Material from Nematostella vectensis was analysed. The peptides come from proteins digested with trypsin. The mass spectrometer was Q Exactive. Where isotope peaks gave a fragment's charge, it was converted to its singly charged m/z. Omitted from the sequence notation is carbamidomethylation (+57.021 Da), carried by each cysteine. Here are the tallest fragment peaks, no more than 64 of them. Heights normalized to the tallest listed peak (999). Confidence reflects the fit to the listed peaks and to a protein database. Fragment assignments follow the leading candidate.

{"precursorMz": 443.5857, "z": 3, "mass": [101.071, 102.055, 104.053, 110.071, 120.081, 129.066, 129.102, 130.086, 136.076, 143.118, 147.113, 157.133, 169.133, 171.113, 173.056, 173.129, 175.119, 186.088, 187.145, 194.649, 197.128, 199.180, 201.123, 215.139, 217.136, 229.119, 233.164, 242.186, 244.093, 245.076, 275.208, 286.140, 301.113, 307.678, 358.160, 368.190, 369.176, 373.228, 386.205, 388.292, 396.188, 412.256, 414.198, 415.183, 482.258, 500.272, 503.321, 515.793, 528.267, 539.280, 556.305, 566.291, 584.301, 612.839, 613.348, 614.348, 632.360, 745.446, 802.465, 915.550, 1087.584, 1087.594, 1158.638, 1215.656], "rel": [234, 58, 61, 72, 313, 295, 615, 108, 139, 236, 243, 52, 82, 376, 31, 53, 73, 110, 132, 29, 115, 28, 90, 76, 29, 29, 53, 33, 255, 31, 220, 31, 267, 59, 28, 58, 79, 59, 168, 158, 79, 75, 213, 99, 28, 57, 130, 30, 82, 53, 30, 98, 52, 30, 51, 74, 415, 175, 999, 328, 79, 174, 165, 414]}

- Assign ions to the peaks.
  y_1 at 147.113; y_2 at 275.208; y_3 at 388.292; y_3^2+ at 194.649; y_4 at 503.321; y_5 at 632.360; y_6 at 745.446; y_6^2+ at 373.228; y_7 at 802.465; y_8 at 915.550; y_9^2+ at 515.793; y_10 at 1087.594; y_11 at 1158.638; y_12 at 1215.656; b_2 at 171.113; b_5 at 414.198; b_7 at 584.301; y_1-18 at 129.102; y_1-17 at 130.086; y_5-18 at 614.348; y_5-18^2+ at 307.678; b_5-18 at 396.188; b_7-18 at 566.291; a_2 at 143.118; a_5 at 386.205; a_7 at 556.305; GA-28 internal at 101.071; GA internal at 129.066; GD internal at 173.056; GAG internal at 186.088; DL-28 internal at 201.123; DL internal at 229.119; IK internal at 242.186; AGD internal at 244.093; ED internal at 245.076; GDL internal at 286.140; GAGD internal at 301.113; IED internal at 358.160; GIED internal at 415.183; immonium E at 102.055

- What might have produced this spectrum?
  LGAGDLGIEDIKK 99%

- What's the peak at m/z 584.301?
  At m/z 584.301 the ion is b_7, which denotes the first 7 residues (LGAGDLG), charge 1+.